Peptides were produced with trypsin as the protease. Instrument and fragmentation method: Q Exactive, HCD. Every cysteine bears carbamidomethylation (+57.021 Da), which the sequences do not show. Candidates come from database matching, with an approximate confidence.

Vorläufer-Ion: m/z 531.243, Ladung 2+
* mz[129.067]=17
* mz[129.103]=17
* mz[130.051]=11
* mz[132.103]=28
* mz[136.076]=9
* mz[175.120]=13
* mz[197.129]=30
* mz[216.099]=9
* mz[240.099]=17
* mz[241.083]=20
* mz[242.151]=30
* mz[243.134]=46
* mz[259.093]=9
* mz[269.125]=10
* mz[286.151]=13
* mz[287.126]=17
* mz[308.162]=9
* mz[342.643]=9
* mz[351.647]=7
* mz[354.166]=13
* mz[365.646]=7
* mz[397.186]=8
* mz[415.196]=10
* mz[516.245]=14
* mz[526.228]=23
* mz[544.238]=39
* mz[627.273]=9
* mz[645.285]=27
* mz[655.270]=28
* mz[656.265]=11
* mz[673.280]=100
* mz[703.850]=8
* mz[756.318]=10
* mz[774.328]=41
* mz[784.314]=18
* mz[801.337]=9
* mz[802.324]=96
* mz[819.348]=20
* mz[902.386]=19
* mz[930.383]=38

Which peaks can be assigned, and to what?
{"673.28": "b5+", "802.32": "b6+", "243.13": "y2-NH3+", "774.33": "a6+", "544.24": "b4+", "930.38": "b7+", "242.15": "y2-H2O+", "655.27": "b5-H2O+", "132.10": "y1+", "645.29": "a5+", "526.23": "b4-H2O+", "241.08": "int(EE-H2O)", "902.39": "a7+", "784.31": "b6-H2O+", "516.25": "a4+", "286.15": "b2+", "415.20": "b3+", "269.13": "b2-NH3+", "259.09": "int(EE)", "397.19": "b3-H2O+"}

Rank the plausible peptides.
EREEEEQL
Probability: 99%